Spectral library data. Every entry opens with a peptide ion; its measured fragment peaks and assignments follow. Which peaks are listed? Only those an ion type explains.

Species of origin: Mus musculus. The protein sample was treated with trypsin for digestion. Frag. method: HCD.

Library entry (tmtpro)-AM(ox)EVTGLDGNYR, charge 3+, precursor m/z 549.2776
136.076 3 imm Y
159.076 4 int TG
175.119 7 y1
183.113 8 int VT-18
201.123 6 int VT
277.085 3 int M(ox)E
376.251 31 b1
459.289 5 b2-64
509.247 47 y4
523.287 31 b2
588.331 16 b3-64
624.273 50 y5
624.334 8 a3
652.329 94 b3
687.400 5 b4-64
723.402 4 a4
737.357 17 y6
751.398 18 b4
794.379 60 y7
852.449 4 b5
877.416 4 y8-18
895.426 100 y8
909.467 14 b6
994.494 4 y9
Estimated confidence: 99%

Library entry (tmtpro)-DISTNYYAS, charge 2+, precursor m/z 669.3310
136.076 100 imm Y
159.076 3 y2-18
177.087 3 y2
207.113 6 int YA-28
216.098 3 int TN
235.108 5 int YA
322.140 3 y3-18
420.242 8 b1
533.326 9 b2
602.347 3 b3-18
620.357 12 b3
703.395 7 b4-18
721.405 11 b4
807.453 3 a5
817.437 6 b5-18
835.448 70 b5
970.516 9 a6
998.511 40 b6
1161.574 3 b7
Estimated confidence: 99%